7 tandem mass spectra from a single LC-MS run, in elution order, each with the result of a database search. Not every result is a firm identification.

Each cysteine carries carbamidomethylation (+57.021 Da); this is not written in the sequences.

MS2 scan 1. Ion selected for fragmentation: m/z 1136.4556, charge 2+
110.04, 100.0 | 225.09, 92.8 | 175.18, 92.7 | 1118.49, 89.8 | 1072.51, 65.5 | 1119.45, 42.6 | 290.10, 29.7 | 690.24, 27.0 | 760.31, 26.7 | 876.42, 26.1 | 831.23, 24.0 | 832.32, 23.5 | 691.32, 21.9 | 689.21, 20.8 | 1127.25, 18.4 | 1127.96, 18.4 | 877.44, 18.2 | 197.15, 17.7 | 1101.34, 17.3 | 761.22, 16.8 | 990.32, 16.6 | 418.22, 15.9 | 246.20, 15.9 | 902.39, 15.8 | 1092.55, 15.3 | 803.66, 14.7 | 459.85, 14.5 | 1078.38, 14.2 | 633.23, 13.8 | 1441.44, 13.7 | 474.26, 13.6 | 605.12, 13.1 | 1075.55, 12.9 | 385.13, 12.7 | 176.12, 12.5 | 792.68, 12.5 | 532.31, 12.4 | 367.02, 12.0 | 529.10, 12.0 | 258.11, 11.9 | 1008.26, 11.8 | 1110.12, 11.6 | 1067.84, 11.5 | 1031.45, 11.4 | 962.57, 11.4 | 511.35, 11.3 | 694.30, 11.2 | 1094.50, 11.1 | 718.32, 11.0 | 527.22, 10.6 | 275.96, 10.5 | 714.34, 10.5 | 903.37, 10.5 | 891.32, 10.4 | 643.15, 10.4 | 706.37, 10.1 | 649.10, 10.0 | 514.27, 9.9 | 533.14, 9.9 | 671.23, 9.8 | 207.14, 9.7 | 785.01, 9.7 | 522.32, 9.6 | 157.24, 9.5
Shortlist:
1. HSCGSCAAASYENGEGTLEDR with an M+1 precursor | confident, 99%
Share of listed intensity explained: 43%
Backbone bonds with an ion: 15 of 20
Residues the ladder does not order: H1-S2, G4-S5, S10-Y11, G14-E15, L18-E19
Annotated peaks: 175.18 [y1]; 197.15 [a2]; 207.14 [b2-H2O]; 225.09 [b2]; 290.10 [y2]; 367.02 [b3-H2O]; 385.13 [b3]; 514.27 [y4-H2O]; 529.10 [b5]; 532.31 [y4]; 633.23 [y5]; 671.23 [b6-H2O]; 689.21 [b6]; 690.24 [y6]; 760.31 [b7]; 761.22 [b7 M+1]; 831.23 [b8]; 876.42 [y8]; 877.44 [y8 M+1]; 902.39 [b9]; 903.37 [b9 M+1]; 990.32 [y9]; 1119.45 [y10]

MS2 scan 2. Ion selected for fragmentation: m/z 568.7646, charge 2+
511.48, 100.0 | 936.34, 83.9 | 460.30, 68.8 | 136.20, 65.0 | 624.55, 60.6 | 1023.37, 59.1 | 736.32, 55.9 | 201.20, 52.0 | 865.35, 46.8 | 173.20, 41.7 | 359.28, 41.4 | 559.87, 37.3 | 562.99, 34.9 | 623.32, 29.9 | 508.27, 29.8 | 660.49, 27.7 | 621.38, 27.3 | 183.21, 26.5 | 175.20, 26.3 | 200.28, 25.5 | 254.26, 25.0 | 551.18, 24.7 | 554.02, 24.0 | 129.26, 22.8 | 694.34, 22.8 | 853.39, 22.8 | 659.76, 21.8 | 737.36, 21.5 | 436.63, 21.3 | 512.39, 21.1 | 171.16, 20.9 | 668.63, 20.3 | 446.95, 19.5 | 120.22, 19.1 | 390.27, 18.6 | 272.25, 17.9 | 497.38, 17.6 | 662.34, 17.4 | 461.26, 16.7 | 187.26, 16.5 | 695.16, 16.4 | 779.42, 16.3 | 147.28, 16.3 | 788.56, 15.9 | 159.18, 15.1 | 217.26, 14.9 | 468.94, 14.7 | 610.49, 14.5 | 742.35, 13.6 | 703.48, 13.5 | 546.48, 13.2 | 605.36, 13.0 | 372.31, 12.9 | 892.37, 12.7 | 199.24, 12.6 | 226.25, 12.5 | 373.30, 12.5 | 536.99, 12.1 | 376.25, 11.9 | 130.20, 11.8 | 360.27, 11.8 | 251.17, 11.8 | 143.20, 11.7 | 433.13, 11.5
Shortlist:
1. LSAEDIW(diox)DR | fairly confident, 85%
Precursor mass error: +0.1 ppm
Share of listed intensity explained: 34%
Backbone bonds with an ion: 7 of 8
Residues the ladder does not order: W7-D8
Annotated peaks: 173.20 [a2]; 175.20 [y1]; 183.21 [b2-H2O]; 201.20 [b2]; 254.26 [b3-H2O]; 272.25 [b3]; 468.94 [y7++]; 508.27 [y3]; 559.87 [p-H2O++]; 621.38 [y4]; 736.32 [y5]; 737.36 [y5 M+1]; 865.35 [y6]; 936.34 [y7]; 1023.37 [y8]

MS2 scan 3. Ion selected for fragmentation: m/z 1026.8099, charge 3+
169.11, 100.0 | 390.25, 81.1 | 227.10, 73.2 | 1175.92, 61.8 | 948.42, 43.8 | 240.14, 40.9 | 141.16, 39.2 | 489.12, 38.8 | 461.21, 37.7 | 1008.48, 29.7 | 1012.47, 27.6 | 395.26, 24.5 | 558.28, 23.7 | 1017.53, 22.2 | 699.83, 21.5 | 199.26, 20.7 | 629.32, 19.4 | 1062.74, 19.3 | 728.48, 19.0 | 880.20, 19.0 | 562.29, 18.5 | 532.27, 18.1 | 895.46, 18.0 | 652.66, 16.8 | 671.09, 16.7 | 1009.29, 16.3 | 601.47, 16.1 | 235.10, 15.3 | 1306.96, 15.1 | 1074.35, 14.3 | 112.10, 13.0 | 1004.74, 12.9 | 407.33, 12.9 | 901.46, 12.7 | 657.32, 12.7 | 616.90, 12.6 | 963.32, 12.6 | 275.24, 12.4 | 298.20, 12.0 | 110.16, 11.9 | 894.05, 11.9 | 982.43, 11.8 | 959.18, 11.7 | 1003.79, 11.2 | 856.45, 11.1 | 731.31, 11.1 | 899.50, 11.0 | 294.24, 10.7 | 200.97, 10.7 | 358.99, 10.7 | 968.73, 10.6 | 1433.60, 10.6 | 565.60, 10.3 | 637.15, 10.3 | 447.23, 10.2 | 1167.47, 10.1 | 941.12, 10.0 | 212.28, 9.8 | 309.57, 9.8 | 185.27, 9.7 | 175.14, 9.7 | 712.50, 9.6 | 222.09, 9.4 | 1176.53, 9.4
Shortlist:
1. APAPEYVPETPHHSDW(diox)QRPSFHFEGK | doubtful, 35%
Annotated peaks: 110.16 [imm(H)]; 141.16 [a2]; 169.11 [b2]; 222.09 [b3-H2O]; 240.14 [b3]; 629.32 [b6]; 728.48 [b7]; 895.46 [y14++]; 948.42 [y8]; 1012.47 [y16++]; 1175.92 [y19++]; 1306.96 [y21++]

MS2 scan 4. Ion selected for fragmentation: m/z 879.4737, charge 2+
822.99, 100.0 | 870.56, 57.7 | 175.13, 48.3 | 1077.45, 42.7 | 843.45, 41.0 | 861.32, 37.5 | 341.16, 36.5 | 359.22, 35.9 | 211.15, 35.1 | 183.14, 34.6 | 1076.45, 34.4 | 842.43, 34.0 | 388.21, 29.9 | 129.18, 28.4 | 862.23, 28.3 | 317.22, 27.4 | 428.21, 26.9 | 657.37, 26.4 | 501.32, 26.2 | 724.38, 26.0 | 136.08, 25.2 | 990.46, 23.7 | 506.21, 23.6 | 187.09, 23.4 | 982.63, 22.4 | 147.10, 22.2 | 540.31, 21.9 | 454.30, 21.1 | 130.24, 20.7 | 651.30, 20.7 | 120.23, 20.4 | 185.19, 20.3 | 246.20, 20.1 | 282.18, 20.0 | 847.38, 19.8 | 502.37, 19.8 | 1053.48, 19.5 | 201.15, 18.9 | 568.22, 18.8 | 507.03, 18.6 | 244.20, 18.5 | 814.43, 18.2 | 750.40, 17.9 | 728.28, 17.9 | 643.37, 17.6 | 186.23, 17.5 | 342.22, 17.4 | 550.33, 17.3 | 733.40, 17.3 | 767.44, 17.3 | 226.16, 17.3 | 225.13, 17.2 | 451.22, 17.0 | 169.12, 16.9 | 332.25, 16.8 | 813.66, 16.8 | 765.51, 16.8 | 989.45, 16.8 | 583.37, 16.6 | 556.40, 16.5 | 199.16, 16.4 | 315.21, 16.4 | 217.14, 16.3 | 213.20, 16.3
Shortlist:
1. LPAGDGGLSFGQGVIAAAR with an M+1 precursor | fairly confident, 95%
2. LPAGDGGLSFGQ(deam)GVIAAAR | doubtful, 5%
Deamidation and a 13C precursor both add about 1 Da.
Share of listed intensity explained: 30%
Backbone bonds with an ion: 13 of 18
Residues the ladder does not order: L1-P2, G4-D5, G11-Q12, G13-V14
Annotated peaks, assuming the first: 175.13 [y1]; 183.14 [a2]; 211.15 [b2]; 246.20 [y2]; 282.18 [b3]; 317.22 [y3]; 388.21 [y4]; 454.30 [b5]; 501.32 [y5]; 540.31 [a7]; 550.33 [b7-H2O]; 568.22 [b7]; 583.37 [y6-NH3]; 657.37 [y7]; 750.40 [b9-H2O]; 767.44 [y8-H2O]; 842.43 [y9]; 989.45 [y10]; 1076.45 [y11]

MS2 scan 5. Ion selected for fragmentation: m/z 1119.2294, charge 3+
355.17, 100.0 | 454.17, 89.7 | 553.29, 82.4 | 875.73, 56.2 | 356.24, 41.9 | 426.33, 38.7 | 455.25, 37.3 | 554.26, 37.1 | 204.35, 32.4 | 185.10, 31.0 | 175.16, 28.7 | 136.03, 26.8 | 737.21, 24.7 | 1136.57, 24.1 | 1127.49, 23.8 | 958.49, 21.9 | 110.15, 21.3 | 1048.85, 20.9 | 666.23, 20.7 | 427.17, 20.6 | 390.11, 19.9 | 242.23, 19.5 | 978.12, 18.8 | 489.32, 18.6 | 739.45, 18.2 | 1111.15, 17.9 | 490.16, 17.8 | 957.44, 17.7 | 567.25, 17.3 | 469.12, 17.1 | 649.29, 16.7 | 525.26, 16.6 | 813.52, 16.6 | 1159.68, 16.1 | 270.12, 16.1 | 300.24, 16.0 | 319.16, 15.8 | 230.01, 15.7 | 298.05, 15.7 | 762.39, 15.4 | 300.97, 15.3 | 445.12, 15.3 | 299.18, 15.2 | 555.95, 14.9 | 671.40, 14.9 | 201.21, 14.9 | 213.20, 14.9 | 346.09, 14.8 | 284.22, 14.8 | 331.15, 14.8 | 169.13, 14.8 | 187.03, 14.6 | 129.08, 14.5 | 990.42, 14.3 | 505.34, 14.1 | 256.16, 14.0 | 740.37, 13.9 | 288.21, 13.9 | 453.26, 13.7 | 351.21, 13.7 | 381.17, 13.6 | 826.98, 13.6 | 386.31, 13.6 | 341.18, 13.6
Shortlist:
1. (+26)-ASLGVVIAAGGYPGSYSTGDEIHGLPLEEVADGK | tentative, 40%
Annotated peaks: 110.15 [imm(H)]; 129.08 [y1-H2O]; 136.03 [imm(Y)]; 185.10 [b2]; 187.03 [y2-NH3]; 204.35 [y2]; 270.12 [a3]; 298.05 [b3]; 319.16 [y3]; 355.17 [b4]; 390.11 [y4]; 454.17 [b5]; 455.25 [b5 M+1]; 489.32 [y5]; 553.29 [b6]; 554.26 [b6 M+1]; 666.23 [b7]; 737.21 [b8]; 957.44 [y9]; 1127.49 [y11]

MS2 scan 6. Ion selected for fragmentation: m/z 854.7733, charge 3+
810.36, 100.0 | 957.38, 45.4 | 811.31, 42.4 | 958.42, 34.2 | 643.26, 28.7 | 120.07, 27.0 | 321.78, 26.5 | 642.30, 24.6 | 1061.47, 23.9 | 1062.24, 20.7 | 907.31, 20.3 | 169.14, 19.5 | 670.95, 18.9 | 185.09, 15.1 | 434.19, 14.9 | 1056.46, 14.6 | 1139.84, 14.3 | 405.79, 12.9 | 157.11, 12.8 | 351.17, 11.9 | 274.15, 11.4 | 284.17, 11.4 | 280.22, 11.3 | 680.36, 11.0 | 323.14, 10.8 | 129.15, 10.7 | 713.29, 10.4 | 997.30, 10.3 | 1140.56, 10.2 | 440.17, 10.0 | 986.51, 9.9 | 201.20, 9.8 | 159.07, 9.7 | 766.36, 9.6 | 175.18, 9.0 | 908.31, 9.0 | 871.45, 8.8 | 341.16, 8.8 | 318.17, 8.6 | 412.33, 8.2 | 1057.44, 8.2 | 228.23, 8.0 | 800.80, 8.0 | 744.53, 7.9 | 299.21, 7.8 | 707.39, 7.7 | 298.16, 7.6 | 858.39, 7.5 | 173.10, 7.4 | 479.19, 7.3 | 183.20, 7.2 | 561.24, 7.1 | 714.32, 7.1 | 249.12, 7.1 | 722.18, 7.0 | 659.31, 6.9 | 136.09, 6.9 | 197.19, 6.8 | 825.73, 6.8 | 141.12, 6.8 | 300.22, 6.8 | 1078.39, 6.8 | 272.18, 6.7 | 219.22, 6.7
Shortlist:
1. KAVFDCWPGPVTFVFPAPATTPR with an M+1 precursor | confident, 99%
Share of listed intensity explained: 53%
Backbone bonds with an ion: 11 of 22
Residues the ladder does not order: K1-V3, F4-D5, C6-W7, P8-G9, P10-F13, P18-T21
Annotated peaks: 120.07 [imm(F)]; 157.11 [y1-H2O]; 159.07 [imm(W)]; 175.18 [y1]; 272.18 [y2]; 299.21 [b3]; 321.78 [y6++]; 405.79 [y8++]; 479.19 [y9++]; 561.24 [b5]; 642.30 [y6]; 670.95 [b12-H2O++]; 713.29 [y7]; 810.36 [y8]; 811.31 [y8 M+1]; 907.31 [b7]; 908.31 [b7 M+1]; 957.38 [y9]; 958.42 [y9 M+1]; 1056.46 [y10]; 1057.44 [y10 M+1]; 1061.47 [b9]

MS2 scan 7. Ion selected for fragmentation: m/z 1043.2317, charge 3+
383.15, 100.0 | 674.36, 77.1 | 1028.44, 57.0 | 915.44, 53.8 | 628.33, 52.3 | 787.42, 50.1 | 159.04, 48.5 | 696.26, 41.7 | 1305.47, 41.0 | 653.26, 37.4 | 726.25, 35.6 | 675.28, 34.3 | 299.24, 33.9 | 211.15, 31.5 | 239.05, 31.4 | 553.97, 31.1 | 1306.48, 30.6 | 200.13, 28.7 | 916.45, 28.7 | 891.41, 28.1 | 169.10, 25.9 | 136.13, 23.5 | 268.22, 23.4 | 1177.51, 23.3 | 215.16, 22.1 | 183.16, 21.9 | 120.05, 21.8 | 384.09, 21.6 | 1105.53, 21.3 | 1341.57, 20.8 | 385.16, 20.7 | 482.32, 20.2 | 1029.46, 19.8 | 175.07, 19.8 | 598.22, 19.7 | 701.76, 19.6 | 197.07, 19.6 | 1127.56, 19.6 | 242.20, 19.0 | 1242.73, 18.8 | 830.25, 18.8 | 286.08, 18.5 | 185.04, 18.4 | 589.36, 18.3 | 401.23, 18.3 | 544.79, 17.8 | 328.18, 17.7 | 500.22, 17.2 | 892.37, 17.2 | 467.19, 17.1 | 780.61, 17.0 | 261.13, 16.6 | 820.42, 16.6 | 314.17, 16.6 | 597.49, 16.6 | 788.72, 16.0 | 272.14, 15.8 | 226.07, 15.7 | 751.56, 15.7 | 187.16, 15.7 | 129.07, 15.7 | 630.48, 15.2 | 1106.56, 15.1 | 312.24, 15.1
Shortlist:
1. (+26)-VITDVHEASQAQPVADVVDVIQLPAFLAR | doubtful, 25%
Annotated peaks: 120.05 [imm(F)]; 175.07 [y1]; 211.15 [a2]; 239.05 [b2]; 553.97 [b10++]; 589.36 [b11++]; 653.26 [b12++]; 674.36 [y6]; 675.28 [y6 M+1]; 701.76 [b13++]; 751.56 [b14++]; 787.42 [y7]; 820.42 [b7]; 891.41 [b8]; 892.37 [b8 M+1]; 915.44 [y8]; 916.45 [y8 M+1]; 1028.44 [y9]; 1029.46 [y9 M+1]; 1127.56 [y10]; 1177.51 [b11]; 1242.73 [y11]; 1305.47 [b12]; 1306.48 [b12 M+1]; 1341.57 [y12]

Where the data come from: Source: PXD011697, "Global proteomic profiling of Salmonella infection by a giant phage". The sample was obtained from Salmonella phage SPN3US. Sample conditions: material: cells; medium: M9CA medium with glucose. Peptides were generated by digestion with trypsin. Spectrometer: Orbitrap Fusion Lumos. Fragment m/z values are accurate only to about 0.5.